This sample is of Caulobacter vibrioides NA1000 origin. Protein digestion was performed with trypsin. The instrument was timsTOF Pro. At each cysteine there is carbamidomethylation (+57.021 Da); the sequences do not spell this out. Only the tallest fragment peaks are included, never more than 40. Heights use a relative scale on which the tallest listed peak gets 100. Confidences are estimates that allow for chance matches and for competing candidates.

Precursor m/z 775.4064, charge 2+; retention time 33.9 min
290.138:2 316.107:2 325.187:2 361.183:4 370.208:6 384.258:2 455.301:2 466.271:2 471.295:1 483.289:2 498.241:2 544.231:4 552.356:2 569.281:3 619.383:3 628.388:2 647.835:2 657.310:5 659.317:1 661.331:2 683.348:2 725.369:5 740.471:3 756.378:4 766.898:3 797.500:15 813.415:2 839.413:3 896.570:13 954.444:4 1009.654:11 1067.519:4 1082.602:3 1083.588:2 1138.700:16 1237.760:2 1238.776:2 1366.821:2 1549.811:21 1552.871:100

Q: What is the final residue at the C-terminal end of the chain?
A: Arginine, R.

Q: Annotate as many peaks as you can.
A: 361.183: y_3; 370.208: b_4; 455.301: a_5; 466.271: b_5-NH3; 483.289: b_5; 498.241: y_4; 569.281: y_5; 647.835: y_12^2+; 683.348: y_13^2+; 725.369: y_7; 766.898: p-NH3^2+; 839.413: y_8; 954.444: y_9; 1067.519: y_10; 1549.811: p

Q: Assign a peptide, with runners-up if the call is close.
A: ALANLIDNGVAHADR
Confidence in the match: near certain, 99%

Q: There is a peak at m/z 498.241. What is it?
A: m/z 498.241 is y_4: the last 4 residues (HADR), charge 1+.

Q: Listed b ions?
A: b4 and b5.

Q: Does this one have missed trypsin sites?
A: No missed sites.

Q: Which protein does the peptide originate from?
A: histidine kinase (CCNA_03027, A0A0H3CDR0), residues 345 to 359.